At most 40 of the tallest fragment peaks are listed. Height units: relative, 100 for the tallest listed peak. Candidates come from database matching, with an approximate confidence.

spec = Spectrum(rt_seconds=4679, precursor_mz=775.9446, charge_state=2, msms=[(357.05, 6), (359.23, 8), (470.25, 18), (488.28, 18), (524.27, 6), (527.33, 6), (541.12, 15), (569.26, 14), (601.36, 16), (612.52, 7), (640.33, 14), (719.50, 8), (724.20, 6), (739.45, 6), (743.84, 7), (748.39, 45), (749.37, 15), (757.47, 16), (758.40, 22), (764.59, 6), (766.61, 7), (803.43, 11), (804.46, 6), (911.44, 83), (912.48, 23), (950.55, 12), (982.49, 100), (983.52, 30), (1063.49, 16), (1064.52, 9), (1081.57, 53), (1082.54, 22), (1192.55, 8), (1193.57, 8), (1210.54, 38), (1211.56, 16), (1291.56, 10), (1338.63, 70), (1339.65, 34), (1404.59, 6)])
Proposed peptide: IVGAEVAYFIEVLK 0.99
Mods: none
Formula: C75H119N15O20
Calculated mass: 1549.8756 Da
Error: -0.6 ppm
Backbone bonds with an ion: 12 of 13
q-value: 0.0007
Species: Sus scrofa
Observed mass: 1549.875 Da
Stretches of unproven order: G3-A4
Annotation:
* 359.23 = y3
* 470.25 = b5
* 488.28 = y4
* 569.26 = b6
* 601.36 = y5
* 640.33 = b7
* 719.50 = y13++
* 748.39 = y6
* 749.37 = y6 13C
* 803.43 = b8
* 804.46 = b8 13C
* 911.44 = y7
* 912.48 = y7 13C
* 950.55 = b9
* 982.49 = y8
* 983.52 = y8 13C
* 1063.49 = b10
* 1081.57 = y9
* 1082.54 = y9 13C
* 1192.55 = b11
* 1210.54 = y10
* 1211.56 = y10 13C
* 1291.56 = b12
* 1338.63 = y12
* 1339.65 = y12 13C
* 1404.59 = b13

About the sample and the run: Digestion protease: trypsin. MS/MS on LTQ Orbitrap Velos, fragmentation by CID. MS2 resolution: low (0.5 m/z tolerance).